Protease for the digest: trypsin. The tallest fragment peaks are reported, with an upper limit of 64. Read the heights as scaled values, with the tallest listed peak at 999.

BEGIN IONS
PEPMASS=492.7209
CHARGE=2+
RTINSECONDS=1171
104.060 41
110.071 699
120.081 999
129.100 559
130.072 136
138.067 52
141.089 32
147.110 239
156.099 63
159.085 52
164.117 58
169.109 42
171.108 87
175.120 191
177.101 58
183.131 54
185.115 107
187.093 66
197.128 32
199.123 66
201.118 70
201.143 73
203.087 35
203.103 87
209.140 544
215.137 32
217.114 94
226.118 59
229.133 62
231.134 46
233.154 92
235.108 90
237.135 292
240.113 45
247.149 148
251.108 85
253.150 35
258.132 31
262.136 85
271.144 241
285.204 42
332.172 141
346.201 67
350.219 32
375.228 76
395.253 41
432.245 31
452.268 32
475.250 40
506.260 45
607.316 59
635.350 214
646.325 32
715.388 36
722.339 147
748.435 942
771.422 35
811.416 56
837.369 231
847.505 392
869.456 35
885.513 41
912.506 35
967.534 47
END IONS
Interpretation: FDDTMLDK 0.99
PTMs: none
Chemical formula: C42H65N9O16S
Calculated mass: 983.4270 Da
Precursor mass error: +0.3 ppm
Intensity explained: 20%
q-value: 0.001
Observed mass: 983.427 Da
Residues whose order the peaks leave open: D7-K8
Identified fragments: 120.081 imm(F); 837.369 y7; 722.339 y6; 235.108 a2; 262.136 y2; 375.228 y3; 607.316 y5; 506.260 y4